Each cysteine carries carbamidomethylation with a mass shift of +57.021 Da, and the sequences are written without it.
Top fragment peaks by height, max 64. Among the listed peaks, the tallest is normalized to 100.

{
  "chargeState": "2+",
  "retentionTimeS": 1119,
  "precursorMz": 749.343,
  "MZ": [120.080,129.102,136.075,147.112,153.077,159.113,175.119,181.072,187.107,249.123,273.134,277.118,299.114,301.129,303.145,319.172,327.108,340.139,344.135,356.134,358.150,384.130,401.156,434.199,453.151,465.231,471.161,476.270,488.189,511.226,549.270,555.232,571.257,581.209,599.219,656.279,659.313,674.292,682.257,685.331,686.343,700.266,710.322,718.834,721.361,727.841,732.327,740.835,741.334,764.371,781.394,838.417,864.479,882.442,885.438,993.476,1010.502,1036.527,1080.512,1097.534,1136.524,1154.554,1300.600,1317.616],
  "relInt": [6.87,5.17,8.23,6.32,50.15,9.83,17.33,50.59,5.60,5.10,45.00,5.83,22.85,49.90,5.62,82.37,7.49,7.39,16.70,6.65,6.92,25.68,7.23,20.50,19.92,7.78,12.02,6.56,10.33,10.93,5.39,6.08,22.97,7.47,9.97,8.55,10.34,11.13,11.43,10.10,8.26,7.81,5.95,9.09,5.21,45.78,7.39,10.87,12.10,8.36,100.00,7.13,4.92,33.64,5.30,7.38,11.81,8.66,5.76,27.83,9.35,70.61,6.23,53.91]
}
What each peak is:
y1 +R	175.119
y3 +GS	319.172
y4 +D	434.199
y5 +H	571.257
y7 +PL	781.394
y8 +T	882.442
y9 +Q	1010.502
y10 +S	1097.534
y10²⁺	549.270
y11 +G	1154.554
y12 +Y	1317.616
y12²⁺	659.313
b1 +[Carbamyl]-H	181.072
b2 +Y	344.135
b3 +G	401.156
b4 +S	488.189
y7-NH3	764.371
y9-NH3	993.476
y10-NH3	1080.512
y12-NH3	1300.600
b5-NH3	599.219
b6-NH3	700.266
a1	153.077
precursor-NH3²⁺	740.835
immonium Y	136.075
precursor-NH3²⁺+i	741.334
Suggested sequence: [Carbamyl]-HYGSQTPLHDGSR
Match confidence: very strong, 99%
Lower-ranked matches: none close
Elemental formula: C62H92N22O22; Explained intensity: 60%; Cleavages seen: 10 of 12; Source protein: Transcription elongation factor SPT5 (SUPT5H, O00267); Taxon: Homo sapiens; Observed mass: 1496.671 Da

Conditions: organism=Homo sapiens. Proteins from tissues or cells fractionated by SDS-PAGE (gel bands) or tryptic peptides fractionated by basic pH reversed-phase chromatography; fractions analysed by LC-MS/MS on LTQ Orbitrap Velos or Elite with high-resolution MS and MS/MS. The technique used to fragment the peptides was HCD.